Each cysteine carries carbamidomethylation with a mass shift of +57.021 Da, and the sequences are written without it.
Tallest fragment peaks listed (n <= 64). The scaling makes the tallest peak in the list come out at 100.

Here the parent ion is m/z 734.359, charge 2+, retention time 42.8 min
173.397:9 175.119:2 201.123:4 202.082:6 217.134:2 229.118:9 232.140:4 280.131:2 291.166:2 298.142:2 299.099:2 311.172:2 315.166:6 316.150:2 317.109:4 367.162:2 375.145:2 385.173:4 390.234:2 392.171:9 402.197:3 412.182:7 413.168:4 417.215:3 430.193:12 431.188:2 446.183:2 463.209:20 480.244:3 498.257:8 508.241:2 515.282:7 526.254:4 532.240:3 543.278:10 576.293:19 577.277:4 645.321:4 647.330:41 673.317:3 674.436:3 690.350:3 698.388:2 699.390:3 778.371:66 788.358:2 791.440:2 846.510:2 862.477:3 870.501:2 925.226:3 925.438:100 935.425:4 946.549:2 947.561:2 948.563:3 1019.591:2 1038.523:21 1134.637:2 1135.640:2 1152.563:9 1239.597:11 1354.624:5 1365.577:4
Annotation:
- 925.44: y8
- 778.37: y7
- 647.33: y6
- 1038.52: y9
- 463.21: y4
- 576.29: y5
- 430.19: b4
- 1239.60: y11
- 543.28: b5
- 229.12: b2
- 1152.56: y10
- 392.17: y3
- 515.28: a5
- 412.18: b4-18
- 315.17: internal-SNL
- 202.08: internal-SN
- 1354.62: y12
- 232.14: y2
- 317.11: internal-DSN
- 413.17: b4-17
- 526.25: b5-17
- 201.12: a2
- 402.20: a4
- 690.35: b6
- 673.32: b6-17
- 446.18: y4-17
- 375.15: y3-17
- 175.12: y1
- 298.14: b3-18
- 299.10: internal-DSN-18
- 316.15: b3
Possible peptides:
* LDSNLFMALACGR: 99%
PTMs: only the fixed ones; Chemical formula: C62H102N18O19S2; Calculated monoisotopic mass: 1466.7010 Da; Intensity explained: 81%; Bonds covered: 12 of 12; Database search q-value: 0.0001; From protein: Uncharacterized protein (FEAC_13850, A0A0D8FUC5); Residues: 222-234; Species: Ferrimicrobium acidiphilum; Precursor neutral mass: 1466.703 Da; Residues the ladder does not order: none

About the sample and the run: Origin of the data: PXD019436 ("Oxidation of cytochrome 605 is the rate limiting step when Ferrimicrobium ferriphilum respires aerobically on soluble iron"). In terms of species, the sample is from Ferrimicrobium acidiphilum DSM 19497. The sample: run type: fraction series; strain: DSM 19497; material: cells; fraction: basic reverse phase fraction 04. Enzyme used for proteolysis: trypsin. Data were collected with HCD fragmentation on Orbitrap Fusion.